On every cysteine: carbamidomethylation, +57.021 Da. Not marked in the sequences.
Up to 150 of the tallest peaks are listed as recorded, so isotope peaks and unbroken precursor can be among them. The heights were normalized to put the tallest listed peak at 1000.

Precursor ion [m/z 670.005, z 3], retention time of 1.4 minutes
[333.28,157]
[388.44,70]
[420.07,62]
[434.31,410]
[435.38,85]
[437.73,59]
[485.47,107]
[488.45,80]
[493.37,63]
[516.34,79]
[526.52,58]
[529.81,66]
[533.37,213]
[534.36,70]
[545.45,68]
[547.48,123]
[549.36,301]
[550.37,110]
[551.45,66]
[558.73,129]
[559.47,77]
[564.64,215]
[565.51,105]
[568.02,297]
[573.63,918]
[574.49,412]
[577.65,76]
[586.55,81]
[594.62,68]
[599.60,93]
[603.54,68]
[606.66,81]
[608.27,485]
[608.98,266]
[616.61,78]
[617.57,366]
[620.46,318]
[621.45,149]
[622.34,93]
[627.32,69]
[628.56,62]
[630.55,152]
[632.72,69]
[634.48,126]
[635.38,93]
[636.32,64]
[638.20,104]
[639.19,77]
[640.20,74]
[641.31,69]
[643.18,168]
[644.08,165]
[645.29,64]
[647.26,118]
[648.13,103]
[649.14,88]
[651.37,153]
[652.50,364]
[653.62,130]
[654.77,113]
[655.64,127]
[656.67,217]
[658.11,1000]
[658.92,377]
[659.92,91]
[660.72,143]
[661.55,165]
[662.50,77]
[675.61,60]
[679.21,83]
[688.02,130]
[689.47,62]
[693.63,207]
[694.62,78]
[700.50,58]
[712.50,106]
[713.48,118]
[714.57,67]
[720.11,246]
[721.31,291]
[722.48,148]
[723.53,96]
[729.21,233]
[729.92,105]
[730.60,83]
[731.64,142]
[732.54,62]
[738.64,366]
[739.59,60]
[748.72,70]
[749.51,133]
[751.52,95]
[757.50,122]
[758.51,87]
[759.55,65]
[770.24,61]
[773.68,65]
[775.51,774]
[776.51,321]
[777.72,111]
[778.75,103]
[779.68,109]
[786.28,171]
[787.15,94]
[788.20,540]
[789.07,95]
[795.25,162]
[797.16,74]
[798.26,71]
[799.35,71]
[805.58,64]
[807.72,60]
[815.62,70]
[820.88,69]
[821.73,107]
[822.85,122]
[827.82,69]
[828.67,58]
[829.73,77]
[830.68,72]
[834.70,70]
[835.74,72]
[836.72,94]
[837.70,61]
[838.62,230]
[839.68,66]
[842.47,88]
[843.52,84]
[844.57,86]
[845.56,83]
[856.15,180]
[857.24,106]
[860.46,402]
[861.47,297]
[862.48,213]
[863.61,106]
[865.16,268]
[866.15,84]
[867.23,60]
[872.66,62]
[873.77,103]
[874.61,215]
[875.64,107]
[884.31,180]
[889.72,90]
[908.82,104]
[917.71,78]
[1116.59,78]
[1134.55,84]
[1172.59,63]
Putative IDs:
  FNSAITN(deam)LGNTVNNLTSAR, tentative
  FNSAITNLGN(deam)TVNNLTSAR, doubtful
Precursor neutral mass: 2006.993 Da
Peak labels (first sequence): 333.28 -> y3, 434.31 -> y4, 547.48 -> y5, 661.55 -> y6, 775.51 -> y7, 874.61 -> y8, 488.45 -> y9²⁺, 545.45 -> y10²⁺, 573.63 -> y11²⁺, 630.55 -> y12²⁺, 688.02 -> y13²⁺, 738.64 -> y14²⁺, 795.25 -> y15²⁺, 420.07 -> b4, 533.37 -> b5, 1134.55 -> b11, 568.02 -> b11²⁺, 617.57 -> b12²⁺, 731.64 -> b14²⁺, 788.20 -> b15²⁺, 838.62 -> b16²⁺, 608.27 -> b12-H2O²⁺, 435.38 -> y4 isotope, 534.36 -> b5 isotope, 662.50 -> y6 isotope, 776.51 -> y7 isotope, 875.64 -> y8 isotope

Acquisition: Proteolysis: trypsin. Mass spectrometer used: LTQ Orbitrap Velos. Fragments were measured at unit resolution, so match them within 0.5 m/z.